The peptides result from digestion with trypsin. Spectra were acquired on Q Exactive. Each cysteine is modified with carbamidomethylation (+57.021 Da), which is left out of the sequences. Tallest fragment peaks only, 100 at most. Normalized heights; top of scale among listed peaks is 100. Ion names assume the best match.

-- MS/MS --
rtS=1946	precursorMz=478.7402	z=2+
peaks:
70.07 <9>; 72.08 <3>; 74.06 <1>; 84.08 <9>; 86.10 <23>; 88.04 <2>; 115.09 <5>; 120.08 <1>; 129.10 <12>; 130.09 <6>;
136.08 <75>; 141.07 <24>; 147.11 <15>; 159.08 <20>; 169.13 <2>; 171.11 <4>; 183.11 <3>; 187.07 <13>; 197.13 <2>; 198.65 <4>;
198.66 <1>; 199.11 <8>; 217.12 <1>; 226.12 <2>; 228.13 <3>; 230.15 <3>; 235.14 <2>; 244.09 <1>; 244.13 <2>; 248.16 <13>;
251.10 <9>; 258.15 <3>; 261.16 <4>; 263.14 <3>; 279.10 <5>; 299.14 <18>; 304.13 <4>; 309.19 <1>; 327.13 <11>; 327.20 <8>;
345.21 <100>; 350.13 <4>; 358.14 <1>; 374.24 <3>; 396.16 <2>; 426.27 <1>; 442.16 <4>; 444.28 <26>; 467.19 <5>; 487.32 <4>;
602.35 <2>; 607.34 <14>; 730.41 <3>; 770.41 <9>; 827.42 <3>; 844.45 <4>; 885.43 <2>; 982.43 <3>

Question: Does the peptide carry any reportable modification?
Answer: No modifications to list.

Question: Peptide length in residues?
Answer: Number of residues: 8.

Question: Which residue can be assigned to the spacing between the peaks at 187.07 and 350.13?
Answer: Difference 163.06, in line with tyrosine (Y) (residue mass 163.06).

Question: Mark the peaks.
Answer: 147.11 [y1 +K], 248.16 [y2 +T], 345.21 [y3 +P], 444.28 [y4 +V], 607.34 [y5 +Y], 770.41 [y6 +Y], 885.43 [y7 +D], 187.07 [b2 +AD], 350.13 [b3 +Y], 129.10 [y1-H2O], 130.09 [y1-NH3], 230.15 [y2-H2O], 327.20 [y3-H2O], 426.27 [y4-H2O], 159.08 [a2], 169.13 [internal-VP-CO], 171.11 [internal-PT-CO], 197.13 [internal-VP], 199.11 [internal-PT], 235.14 [internal-YV-CO], 251.10 [internal-DY-CO], 263.14 [internal-YV], 279.10 [internal-DY], 299.14 [internal-YY-CO], 327.13 [internal-YY], 442.16 [internal-DYY], 70.07 [imm(P)], 72.08 [imm(V)], 74.06 [imm(T)], 84.08 [imm(K-NH3)], 88.04 [imm(D)], 136.08 [imm(Y)]

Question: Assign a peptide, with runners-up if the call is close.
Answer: ADYYVPTK
How sure: firm, 99%

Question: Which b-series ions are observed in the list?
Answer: b2 and b3.

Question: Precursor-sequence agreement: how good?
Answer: Calculated m/z 478.7398 implies an error of +0.8 ppm.

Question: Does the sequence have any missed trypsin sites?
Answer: It has none.